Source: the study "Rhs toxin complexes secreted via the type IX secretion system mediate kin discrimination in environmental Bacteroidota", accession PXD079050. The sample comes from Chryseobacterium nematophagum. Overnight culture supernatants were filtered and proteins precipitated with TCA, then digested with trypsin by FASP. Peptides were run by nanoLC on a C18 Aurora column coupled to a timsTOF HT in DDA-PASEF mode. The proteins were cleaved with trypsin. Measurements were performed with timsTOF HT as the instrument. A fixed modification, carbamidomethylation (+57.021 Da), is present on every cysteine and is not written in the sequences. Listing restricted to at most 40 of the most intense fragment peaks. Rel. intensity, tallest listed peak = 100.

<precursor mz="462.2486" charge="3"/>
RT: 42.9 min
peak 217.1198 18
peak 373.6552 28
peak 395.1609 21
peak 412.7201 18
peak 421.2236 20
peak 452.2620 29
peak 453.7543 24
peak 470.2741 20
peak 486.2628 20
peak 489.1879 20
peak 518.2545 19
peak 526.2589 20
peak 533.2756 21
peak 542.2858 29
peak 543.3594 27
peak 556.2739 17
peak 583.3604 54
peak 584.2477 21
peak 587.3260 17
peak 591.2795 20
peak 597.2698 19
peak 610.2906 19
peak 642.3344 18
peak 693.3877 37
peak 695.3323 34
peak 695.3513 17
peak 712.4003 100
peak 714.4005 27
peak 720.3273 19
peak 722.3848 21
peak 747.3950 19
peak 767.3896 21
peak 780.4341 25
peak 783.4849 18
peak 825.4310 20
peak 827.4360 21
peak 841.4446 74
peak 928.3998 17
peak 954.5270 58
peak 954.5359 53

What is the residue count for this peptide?
A total of 12 residues.

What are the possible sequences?
SLTELEELVHSK - 99%

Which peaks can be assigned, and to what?
217.1198 (y2-NH3), 421.2236 (y7++), 452.2620 (y4-H2O), 470.2741 (y4), 533.2756 (y9-H2O++), 542.2858 (y9++), 583.3604 (y5), 712.4003 (y6), 841.4446 (y7), 954.5270 (y8)

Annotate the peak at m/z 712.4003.
The peak at m/z 712.4003 comes from y6, that is, the last 6 residues (ELVHSK), charge 1+.

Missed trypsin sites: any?
No missed sites.

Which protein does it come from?
DNA-directed RNA polymerase subunit alpha (rpoA, A0A3M7LGB1), residues 303 to 314.